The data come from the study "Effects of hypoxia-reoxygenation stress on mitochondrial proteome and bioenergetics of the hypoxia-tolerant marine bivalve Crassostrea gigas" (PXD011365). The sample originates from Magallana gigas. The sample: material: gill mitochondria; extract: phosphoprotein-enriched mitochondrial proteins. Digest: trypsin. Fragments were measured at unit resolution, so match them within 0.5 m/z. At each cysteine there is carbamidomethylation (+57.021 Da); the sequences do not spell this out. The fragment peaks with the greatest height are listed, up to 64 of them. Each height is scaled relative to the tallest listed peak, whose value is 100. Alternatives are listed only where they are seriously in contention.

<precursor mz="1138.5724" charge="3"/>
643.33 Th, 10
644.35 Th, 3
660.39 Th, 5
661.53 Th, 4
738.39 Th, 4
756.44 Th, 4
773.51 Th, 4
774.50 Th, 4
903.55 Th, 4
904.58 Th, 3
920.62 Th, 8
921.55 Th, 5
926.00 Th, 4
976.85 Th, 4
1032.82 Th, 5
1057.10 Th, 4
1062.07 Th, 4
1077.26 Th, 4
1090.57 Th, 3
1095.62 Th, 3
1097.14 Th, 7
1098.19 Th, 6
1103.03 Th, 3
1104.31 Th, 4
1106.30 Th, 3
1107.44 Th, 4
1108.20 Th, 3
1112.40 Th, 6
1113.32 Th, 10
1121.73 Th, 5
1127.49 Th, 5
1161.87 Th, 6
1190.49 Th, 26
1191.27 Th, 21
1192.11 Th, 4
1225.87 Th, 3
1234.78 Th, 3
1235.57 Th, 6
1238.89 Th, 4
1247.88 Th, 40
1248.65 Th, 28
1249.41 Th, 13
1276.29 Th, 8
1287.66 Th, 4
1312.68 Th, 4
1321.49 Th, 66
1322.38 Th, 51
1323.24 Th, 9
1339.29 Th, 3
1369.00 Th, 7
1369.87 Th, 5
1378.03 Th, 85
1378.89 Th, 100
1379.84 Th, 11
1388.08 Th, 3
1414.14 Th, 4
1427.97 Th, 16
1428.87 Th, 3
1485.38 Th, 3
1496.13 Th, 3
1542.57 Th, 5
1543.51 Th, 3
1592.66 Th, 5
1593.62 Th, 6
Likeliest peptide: VMTDNVLFDGEEITATIEESSLVGAVASKPYK 90%
Modified residues: none | Calculated mass: 3412.6960 Da | Error: -0.2 ppm | Backbone bonds with an ion: 5 of 31 | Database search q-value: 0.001 | Observed mass: 3412.695 Da | Order not shown by the fragments: V1-V6, F8-D9, G10-E11, E12-G24, A25-K32
Interpreted peaks: 643.33 [b6-NH3]; 644.35 [b6-NH3 isotope]; 660.39 [b6]; 756.44 [b7-NH3]; 773.51 [b7]; 1097.14 [y21^2+]; 1190.49 [y23^2+]; 1247.88 [y24^2+ or b23^2+]; 1276.29 [b24^2+]; 1321.49 [y25^2+]; 1378.03 [y26^2+]